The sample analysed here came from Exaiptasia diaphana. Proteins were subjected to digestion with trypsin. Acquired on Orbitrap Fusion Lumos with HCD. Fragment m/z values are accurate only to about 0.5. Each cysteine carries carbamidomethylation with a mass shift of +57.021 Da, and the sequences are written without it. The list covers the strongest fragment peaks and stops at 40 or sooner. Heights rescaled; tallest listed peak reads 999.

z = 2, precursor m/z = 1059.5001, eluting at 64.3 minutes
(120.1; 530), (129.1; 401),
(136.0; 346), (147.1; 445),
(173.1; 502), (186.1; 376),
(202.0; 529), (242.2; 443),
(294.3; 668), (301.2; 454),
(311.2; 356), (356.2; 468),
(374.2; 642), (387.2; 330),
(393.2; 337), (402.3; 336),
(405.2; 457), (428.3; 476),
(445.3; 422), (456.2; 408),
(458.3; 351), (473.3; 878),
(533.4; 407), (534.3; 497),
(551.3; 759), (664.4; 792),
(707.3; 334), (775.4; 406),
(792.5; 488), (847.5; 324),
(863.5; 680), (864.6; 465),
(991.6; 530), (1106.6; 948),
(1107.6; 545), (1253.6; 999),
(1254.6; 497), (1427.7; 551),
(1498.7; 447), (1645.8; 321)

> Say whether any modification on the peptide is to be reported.
No reportable modification.

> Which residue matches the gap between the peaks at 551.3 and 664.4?
A gap of 113.1 fits leucine or isoleucine (L/I), residue mass 113.1.

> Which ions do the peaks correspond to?
147.1 -> y1; 294.3 -> y2; 551.3 -> y4; 664.4 -> y5; 792.5 -> y6; 1427.7 -> y11; 1498.7 -> y12; 1645.8 -> y13; 173.1 -> b2; 374.2 -> b4; 473.3 -> b5; 129.1 -> y1-18; 242.2 -> b3-18; 356.2 -> b4-18; 456.2 -> b5-17; 445.3 -> a5; 120.1 -> imm(F)

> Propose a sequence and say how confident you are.
ATSNVFAMFDQNQIQEFK
Match confidence: almost certain
Could also be: none

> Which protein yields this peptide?
EF-hand domain-containing protein (A0A913XCP3), residues 16 to 33.

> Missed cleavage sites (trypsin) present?
No.

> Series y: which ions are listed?
y1, y2, y4, y5, y6, y11, y12 and y13.